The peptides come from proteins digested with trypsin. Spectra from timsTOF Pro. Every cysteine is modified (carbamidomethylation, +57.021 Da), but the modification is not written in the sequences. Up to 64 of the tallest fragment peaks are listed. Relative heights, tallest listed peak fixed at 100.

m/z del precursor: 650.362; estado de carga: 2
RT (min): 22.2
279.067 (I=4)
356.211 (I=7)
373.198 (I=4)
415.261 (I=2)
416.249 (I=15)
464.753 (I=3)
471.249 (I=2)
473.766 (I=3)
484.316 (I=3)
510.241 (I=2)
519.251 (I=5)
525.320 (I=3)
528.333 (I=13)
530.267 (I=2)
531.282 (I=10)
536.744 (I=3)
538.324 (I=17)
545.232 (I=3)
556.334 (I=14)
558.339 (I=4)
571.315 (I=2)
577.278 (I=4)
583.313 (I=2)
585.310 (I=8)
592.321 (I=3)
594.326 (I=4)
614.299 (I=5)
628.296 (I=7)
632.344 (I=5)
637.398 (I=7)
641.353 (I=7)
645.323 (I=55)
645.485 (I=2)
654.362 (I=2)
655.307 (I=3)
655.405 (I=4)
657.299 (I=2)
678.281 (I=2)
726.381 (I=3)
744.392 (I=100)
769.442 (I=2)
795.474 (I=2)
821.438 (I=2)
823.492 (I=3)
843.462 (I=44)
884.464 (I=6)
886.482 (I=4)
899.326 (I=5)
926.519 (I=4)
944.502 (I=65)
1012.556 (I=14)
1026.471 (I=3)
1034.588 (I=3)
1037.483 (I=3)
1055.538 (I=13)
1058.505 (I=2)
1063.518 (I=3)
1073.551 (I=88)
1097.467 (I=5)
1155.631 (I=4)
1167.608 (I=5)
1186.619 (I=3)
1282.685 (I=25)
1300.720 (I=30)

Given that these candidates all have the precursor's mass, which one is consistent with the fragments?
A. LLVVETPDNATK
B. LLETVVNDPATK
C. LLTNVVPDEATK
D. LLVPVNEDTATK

Select B (LLETVVNDPATK). Matched b and y ions stand at 4 for A, 13 for B, 2 for C and 2 for D.

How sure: confident
Labelled peaks: 744.392 y7+, 1073.551 y10+, 944.502 y9+, 645.323 y6+, 843.462 y8+, 538.324 b5-H2O+, 416.249 y4+, 556.334 b5+, 1055.538 y10-H2O+, 531.282 y5+, 585.310 y11-NH3++, 628.296 y6-NH3+, 641.353 prec-H2O++, 356.211 b3+, 637.398 b6-H2O+, 884.464 b8+, 655.405 b6+, 726.381 y7-H2O+, 1186.619 y11+, 769.442 b7+